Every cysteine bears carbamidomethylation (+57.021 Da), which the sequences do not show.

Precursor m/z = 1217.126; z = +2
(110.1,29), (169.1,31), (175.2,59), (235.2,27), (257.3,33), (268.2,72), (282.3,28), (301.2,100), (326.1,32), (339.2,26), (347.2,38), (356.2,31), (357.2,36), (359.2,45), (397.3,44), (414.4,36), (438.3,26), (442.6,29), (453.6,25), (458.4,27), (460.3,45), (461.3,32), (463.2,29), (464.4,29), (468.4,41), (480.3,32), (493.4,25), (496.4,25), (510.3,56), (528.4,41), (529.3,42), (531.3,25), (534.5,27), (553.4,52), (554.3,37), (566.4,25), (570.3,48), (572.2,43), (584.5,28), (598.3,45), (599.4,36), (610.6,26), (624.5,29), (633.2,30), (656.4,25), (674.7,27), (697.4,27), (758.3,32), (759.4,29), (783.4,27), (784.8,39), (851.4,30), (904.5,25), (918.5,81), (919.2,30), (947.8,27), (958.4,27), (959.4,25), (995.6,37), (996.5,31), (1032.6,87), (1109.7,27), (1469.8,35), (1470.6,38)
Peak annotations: 110.1 -> imm. H, 175.2 -> y1, 257.3 -> b3, 359.2 -> y3, 496.4 -> y4, 570.3 -> a6, 598.3 -> b6, 784.8 -> y15^2, 918.5 -> y8, 1032.6 -> y9, 1469.8 -> y14, 1470.6 -> y14+i
Candidates:
1) AQGIDLPAVVPAGPDNPMGHHAIR [0.90]
Mods: none | Chemical formula: C106H169N33O31S | Explained intensity: 24% | Bonds covered: 9 of 23 | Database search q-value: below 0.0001 | Measured neutral mass: 2432.237 Da | Order not shown by the fragments: A1-G3, I4-L6, P7-V9, P11-D15, P17-H20, A22-I23

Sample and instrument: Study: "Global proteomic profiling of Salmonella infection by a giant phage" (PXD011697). Sample origin: Salmonella phage SPN3US. Conditions of this sample: material: cells; medium: M9CA medium with glucose. Proteins were subjected to digestion with trypsin. Data acquired on Orbitrap Fusion Lumos. Fragment masses are of low resolution, good to about 0.5 m/z.